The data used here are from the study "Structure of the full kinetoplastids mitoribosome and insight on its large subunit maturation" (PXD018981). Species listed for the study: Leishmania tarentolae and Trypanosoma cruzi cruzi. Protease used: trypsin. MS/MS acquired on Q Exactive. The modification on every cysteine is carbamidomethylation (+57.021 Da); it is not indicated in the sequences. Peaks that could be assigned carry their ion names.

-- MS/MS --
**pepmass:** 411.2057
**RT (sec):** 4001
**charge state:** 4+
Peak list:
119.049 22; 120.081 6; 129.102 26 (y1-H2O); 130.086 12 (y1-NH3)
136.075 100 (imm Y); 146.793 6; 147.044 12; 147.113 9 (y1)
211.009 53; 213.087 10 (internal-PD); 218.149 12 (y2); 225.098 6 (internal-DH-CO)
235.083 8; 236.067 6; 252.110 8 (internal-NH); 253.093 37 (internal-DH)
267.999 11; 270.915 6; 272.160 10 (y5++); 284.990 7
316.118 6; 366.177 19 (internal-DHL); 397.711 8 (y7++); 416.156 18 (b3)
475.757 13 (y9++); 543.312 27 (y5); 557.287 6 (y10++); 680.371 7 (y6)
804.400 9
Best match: YDHLYGVNHPDIAK [99%]
Monoisotopic mass: 1640.7947 Da
Precursor error: -0.6 ppm
Cleavages seen: 8 of 13